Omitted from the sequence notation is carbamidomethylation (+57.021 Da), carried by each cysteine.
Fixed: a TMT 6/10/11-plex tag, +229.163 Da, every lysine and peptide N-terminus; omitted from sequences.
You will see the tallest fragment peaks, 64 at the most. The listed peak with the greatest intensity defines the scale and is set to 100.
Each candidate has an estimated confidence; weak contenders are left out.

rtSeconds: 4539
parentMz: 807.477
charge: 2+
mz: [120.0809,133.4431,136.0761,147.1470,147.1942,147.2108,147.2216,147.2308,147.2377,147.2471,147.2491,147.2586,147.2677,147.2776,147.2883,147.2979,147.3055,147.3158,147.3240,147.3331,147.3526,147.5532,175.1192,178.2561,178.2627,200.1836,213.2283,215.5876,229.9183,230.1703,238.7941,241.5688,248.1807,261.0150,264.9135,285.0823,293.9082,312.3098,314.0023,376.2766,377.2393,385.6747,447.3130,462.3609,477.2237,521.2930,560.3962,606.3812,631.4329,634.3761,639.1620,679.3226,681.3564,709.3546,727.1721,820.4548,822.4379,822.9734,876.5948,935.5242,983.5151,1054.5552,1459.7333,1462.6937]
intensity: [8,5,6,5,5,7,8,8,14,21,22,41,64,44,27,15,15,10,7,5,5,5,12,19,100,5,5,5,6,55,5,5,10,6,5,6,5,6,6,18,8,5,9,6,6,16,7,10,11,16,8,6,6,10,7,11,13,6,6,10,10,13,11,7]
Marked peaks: y1 +K 376.2766; y2 +A 447.3130; y3 +I 560.3962; y4 +A 631.4329; b1 +F 377.2393; b3 +SG 521.2930; b4 +I 634.3761; b5 +W 820.4548; b6 +Y 983.5151; b7 +A 1054.5552; a4 606.3812; Imm-F 120.0809; Imm-Y 136.0761; cleaved tag 230.1703
Proposed peptide: FSGIWYAIAK
ID confidence: 99%
Next best: n/a
Modified residues: only the fixed ones; Molecular formula: C74[13C]8H122N14[15N]2O17; Backbone bonds with an ion: 8 of 9; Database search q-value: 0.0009; Observed mass: 1612.939 Da; Order taken from the database: S2-G3

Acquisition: Sample organism: Cricetulus griseus. Conditions of this sample: tmt channels: CHO-K1-IgG cells, CHL-YN-IgG cells, lung tissue (triplicates); fraction: 23. For digestion, trypsin was used. Recorded with HCD fragmentation (instrument: Orbitrap Fusion Lumos).